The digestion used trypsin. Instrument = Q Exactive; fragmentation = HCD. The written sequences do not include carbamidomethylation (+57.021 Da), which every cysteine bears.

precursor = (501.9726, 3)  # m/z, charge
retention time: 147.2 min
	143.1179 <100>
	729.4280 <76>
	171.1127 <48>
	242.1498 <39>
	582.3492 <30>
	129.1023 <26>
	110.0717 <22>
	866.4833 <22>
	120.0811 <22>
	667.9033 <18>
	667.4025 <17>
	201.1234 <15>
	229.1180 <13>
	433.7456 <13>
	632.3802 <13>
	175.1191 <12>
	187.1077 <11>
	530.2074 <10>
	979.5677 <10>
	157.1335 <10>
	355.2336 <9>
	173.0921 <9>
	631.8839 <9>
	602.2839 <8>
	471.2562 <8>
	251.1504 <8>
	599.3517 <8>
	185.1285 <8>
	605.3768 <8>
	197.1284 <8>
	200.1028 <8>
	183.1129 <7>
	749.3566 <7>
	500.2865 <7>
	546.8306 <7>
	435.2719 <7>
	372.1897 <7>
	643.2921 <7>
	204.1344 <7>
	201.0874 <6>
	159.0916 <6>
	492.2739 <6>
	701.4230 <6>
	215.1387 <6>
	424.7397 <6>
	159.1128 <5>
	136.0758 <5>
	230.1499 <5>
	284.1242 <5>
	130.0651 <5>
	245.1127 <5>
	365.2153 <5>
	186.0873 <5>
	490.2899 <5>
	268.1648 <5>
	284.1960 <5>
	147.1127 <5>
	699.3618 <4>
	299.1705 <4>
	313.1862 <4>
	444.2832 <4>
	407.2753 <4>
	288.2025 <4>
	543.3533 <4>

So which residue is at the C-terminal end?
Arginine, R.

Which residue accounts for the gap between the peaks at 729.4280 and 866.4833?
Gap of 137.0553 observed, consistent with residue mass 137.0589 for histidine (H).

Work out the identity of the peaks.
- y1, 175.1191
- y6, 632.3802
- y7, 729.4280
- y7^2+, 365.2153
- y8, 866.4833
- y8^2+, 433.7456
- y9, 979.5677
- y9^2+, 490.2899
- y10^2+, 546.8306
- y11^2+, 582.3492
- y12^2+, 631.8839
- y13^2+, 667.4025
- b2, 171.1127
- b3, 242.1498
- y8-H2O^2+, 424.7397
- a2, 143.1179
- IA-CO internal, 157.1335
- VS-CO internal, 159.1128
- IA internal, 185.1285
- VS internal, 187.1077
- LH internal, 251.1504
- PGL internal, 268.1648
- IAV internal, 284.1960
- IAVA internal, 355.2336
- ALLH internal, 435.2719
- imm. H, 110.0717
- y13^2+ iso1, 667.9033

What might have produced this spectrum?
GIAVALLHPGLVSTR
ID confidence: 0.99
Not ruled out: -

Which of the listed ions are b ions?
b2 and b3.

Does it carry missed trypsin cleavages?
There are none.

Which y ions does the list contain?
y1, y6, y7, y8, y9, y10, y11, y12 and y13.

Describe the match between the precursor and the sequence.
The error is +1.8 ppm relative to the theoretical m/z of 501.9717.